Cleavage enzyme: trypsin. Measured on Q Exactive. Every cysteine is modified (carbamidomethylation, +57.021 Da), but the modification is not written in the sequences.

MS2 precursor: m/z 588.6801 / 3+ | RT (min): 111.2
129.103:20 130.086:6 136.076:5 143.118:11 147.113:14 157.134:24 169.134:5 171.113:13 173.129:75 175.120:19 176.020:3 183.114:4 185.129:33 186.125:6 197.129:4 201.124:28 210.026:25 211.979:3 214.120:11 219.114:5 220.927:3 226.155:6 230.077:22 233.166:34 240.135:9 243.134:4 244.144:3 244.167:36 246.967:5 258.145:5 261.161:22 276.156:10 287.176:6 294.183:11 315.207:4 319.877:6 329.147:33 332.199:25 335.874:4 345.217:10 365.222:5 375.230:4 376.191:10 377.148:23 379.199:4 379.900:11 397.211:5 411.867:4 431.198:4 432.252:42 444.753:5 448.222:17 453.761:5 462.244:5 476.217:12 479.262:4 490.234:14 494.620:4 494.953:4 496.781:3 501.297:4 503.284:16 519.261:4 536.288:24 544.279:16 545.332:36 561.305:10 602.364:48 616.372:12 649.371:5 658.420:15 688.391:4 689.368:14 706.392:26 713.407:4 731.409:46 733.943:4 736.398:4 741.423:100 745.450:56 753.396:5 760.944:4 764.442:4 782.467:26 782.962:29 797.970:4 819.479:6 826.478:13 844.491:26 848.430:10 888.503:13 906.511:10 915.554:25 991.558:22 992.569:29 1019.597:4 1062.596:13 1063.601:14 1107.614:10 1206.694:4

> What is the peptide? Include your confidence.
SIPPVANGLGISILSTPK
Confidence: 0.99

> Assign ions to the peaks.
y1	147.113
y2	244.167
y3	345.217
y4	432.252
y5	545.332
y6	658.420
y7	745.450
y9	915.554
y15++	733.943
y16++	782.467
b2	201.124
b8	736.398
b10	906.511
b11	1019.597
y1-H2O	129.103
y1-NH3	130.086
y2-H2O	226.155
b2-H2O	183.114
b10-H2O	888.503
a2	173.129
GIS-H2O internal	240.135
GIS internal	258.145
PPV internal	294.183
PPVA internal	365.222
PPVAN internal	479.262
PPVANG internal	536.288
y16++ isotope	782.962
Likely also present: IAFLEGIGSLR [z=2] - y1 175.120, b2 185.129, b3 332.199, y6 602.364, y7 731.409, y8 844.491, y9 991.558, y10 1062.596